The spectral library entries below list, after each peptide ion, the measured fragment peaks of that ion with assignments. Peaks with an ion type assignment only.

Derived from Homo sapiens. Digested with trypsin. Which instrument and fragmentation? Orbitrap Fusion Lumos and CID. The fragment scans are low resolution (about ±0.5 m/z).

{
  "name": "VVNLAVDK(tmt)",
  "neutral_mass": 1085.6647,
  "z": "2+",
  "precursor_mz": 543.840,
  "masses": [491.30, 590.37, 497.29, 596.35, 661.43, 535.08, 376.28, 444.85, 579.34, 426.28, 398.24, 591.37, 480.31, 711.37, 313.15, 498.25, 492.28, 597.38, 888.54, 662.39, 580.34, 774.48, 377.27, 427.38],
  "heights": [100, 98, 63, 53, 45, 42, 31, 27, 21, 20, 19, 17, 15, 13, 13, 12, 12, 11, 9, 8, 5, 5, 4, 4],
  "assignment": ["y2", "y3", "b5", "b6", "y4", "precursor-H2O²⁺", "y1", "y6²⁺", "b6-NH3", "b4", "a4", "y3 isotope", "b5-NH3", "b7", "b3", "b5 isotope", "y2 isotope", "b6 isotope", "y6", "y4 isotope", "b6-NH3 isotope", "y5", "y1 isotope", "b4 isotope"]
}
Conf.: confident

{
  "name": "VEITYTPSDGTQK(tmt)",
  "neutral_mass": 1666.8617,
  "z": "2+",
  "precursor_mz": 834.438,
  "masses": [961.51, 1062.56, 689.29, 962.50, 707.34, 825.52, 720.38, 1225.60, 663.88, 606.31, 588.25, 662.37, 690.22, 481.30, 1326.65, 531.83, 777.32, 376.17, 654.81, 578.31, 1226.67, 943.49, 708.35, 1006.51, 864.39, 1292.66, 342.22, 644.27],
  "heights": [100, 48, 23, 19, 13, 13, 9, 9, 9, 8, 7, 6, 5, 4, 4, 4, 4, 3, 3, 3, 3, 2, 2, 2, 2, 2, 2, 2],
  "assignment": ["y7", "y8", "b6-H2O", "y7 isotope", "b6", "precursor-H2O²⁺", "y11²⁺", "y9", "y10²⁺", "b5", "b5-H2O", "y4", "b6-H2O isotope", "y7²⁺", "y10", "y8²⁺", "y5", "y1", "y10-H2O²⁺", "a5", "y9 isotope", "y7-H2O", "b6 isotope", "b9", "y6", "b12", "b3", "y4-H2O"]
}
Conf.: confident